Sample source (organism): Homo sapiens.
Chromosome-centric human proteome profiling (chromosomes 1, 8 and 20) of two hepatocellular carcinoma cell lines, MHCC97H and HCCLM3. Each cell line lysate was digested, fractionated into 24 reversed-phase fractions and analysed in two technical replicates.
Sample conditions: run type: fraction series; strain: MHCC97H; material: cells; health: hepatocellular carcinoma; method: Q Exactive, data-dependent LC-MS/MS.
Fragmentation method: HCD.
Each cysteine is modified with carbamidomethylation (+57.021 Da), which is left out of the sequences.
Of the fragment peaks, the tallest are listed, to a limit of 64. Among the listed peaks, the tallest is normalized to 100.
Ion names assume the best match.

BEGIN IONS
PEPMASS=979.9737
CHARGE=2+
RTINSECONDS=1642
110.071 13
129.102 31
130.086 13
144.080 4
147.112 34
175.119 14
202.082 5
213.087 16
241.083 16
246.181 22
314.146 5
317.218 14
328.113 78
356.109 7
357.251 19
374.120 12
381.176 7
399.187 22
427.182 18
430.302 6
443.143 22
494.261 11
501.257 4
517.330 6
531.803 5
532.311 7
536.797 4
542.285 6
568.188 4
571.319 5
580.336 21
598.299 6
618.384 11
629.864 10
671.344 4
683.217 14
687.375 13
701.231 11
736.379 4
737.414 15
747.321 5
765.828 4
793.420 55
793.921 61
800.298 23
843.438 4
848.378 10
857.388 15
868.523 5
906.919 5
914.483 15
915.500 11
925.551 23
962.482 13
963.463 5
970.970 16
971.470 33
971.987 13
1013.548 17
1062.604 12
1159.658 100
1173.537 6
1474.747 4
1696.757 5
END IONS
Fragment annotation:
  147.112 y1
  246.181 y2
  317.218 y3
  430.302 y4
  517.330 y5
  618.384 y6
  868.523 y8
  925.551 y9
  1062.604 y10
  531.803 y10²⁺
  1159.658 y11
  580.336 y11²⁺
  629.864 y12²⁺
  687.375 y13²⁺
  793.420 y15²⁺
  374.120 b3
  701.231 b6
  800.298 b7
  857.388 b16²⁺
  906.919 b17²⁺
  129.102 y1-H2O
  130.086 y1-NH3
  571.319 y11-H2O²⁺
  736.379 y14-NH3²⁺
  241.083 b2-H2O
  356.109 b3-H2O
  568.188 b5-H2O
  683.217 b6-H2O
  848.378 b16-H2O²⁺
  970.970 p-H2O²⁺
  971.470 p-NH3²⁺
  213.087 int DP
  328.113 int DPD
  427.182 int PDDV
  443.143 int DPDD
  542.285 int PHGHI
  110.071 H immonium
  793.921 y15²⁺+i
Best candidate: EEDPDDVPHGHITSLAVK
Match probability: 99%
Mods: none; Formula: C84H131N23O31; Calculated monoisotopic mass: 1957.9381 Da; Precursor mass error: -2.7 ppm; Matched intensity: 77%; Protein: N-alpha-acetyltransferase 10 (NAA10, P41227); Residues: 61-78; Measured neutral mass: 1957.933 Da; Order taken from the database: E1-D3, P4-D5, H11-I12